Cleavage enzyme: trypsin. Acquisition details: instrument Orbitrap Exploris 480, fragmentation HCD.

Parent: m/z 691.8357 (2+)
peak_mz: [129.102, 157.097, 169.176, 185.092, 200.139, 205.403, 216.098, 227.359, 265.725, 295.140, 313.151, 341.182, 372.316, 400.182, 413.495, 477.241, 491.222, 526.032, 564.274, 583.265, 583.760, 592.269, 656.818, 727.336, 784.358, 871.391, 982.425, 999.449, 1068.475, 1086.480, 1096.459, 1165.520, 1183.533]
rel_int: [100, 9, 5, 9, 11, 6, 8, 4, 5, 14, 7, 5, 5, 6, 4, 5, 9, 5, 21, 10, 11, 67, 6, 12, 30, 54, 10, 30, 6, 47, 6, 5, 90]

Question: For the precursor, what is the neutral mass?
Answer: Mass (neutral) 1381.657 Da, computed as (m/z − 1.00728) × 2.

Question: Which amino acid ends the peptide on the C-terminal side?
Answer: Arginine, R.

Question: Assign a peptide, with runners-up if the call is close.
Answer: AKPSQSGYSSASGR - very high

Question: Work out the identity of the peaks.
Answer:
y5: 477.241
y6: 564.274
y7: 727.336
y8: 784.358
y9: 871.391
y10: 999.449
y11: 1086.480
y12: 1183.533
y12++: 592.269
b2: 200.139
y10-NH3: 982.425
y10-H2O++: 491.222
y11-H2O: 1068.475
y12-H2O: 1165.520
y12-H2O++: 583.265
y12-NH3++: 583.760
internal PS-CO: 157.097
internal PS: 185.092
internal SQ: 216.098
internal PSQ-H2O: 295.140
internal PSQ: 313.151
internal PSQS: 400.182

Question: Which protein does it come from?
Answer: t-SNARE coiled-coil homology domain-containing protein (Mp_7g06700, A0AAF6BWV0), residues 101 to 114; it is shared, with other genes numbering 1.